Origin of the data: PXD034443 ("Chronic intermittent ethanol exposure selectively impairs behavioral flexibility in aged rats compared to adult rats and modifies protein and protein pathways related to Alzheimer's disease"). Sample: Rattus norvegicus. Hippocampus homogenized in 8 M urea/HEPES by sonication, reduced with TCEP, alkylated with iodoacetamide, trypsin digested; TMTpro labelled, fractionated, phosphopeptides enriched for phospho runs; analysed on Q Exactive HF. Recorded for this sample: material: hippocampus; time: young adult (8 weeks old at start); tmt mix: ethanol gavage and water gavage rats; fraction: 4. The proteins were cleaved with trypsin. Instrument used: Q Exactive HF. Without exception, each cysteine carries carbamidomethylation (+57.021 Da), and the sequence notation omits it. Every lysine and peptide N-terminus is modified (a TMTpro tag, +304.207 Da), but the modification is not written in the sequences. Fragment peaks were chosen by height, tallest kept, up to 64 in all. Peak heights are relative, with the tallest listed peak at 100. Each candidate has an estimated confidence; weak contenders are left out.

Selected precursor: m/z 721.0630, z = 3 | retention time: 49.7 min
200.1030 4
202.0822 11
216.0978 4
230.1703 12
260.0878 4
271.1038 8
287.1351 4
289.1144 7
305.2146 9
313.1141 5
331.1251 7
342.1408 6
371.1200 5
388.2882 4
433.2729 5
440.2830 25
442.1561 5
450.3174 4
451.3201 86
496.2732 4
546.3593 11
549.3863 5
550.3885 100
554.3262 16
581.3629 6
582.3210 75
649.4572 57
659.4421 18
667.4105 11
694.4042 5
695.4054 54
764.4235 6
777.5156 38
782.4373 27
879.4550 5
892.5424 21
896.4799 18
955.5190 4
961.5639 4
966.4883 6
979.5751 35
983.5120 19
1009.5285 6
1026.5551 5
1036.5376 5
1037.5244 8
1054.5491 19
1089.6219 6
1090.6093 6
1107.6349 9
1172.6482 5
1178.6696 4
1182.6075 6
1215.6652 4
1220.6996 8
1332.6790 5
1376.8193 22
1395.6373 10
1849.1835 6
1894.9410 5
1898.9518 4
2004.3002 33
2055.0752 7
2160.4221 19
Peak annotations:
- 550.3885: y2
- 451.3201: y1
- 582.3210: b2
- 649.4572: y3
- 695.4054: b3
- 777.5156: y5
- 979.5751: y7
- 782.4373: b4
- 892.5424: y6
- 983.5120: b6
- 1054.5491: b7
- 896.4799: b5
- 554.3262: y8^2
- 202.0822: int SN
- 667.4105: a3
- 1107.6349: y8
- 305.2146: tag ion
- 1037.5244: b7-NH3
- 271.1038: int SNS-H2O
- 331.1251: int QSN[+0.9840]
- 289.1144: int SNS
- 966.4883: b6-NH3
- 764.4235: b4-H2O
- 1090.6093: y8-NH3
- 1089.6219: y8-H2O
- 1182.6075: b8
- 879.4550: b5-NH3
- 313.1141: int QSN[+0.9840]-H2O
- 1026.5551: a7
- 1036.5376: b7-H2O
- 961.5639: y7-H2O
- 1178.6696: y9
- 287.1351: int SAQ
- 260.0878: int SN[+0.9840]G
- 200.1030: int AQ
- 216.0978: int QS
- 955.5190: a6
Potential peptides:
  NYISNSAQSN[+0.9840]GAVVK (99%)
Modified residues: deamidation on N10
Elemental formula: C81[13C]14H155N21[15N]4O31
Theoretical neutral mass: 2160.1672 Da
Precursor mass error: -0.0 ppm
Matched intensity: 74%
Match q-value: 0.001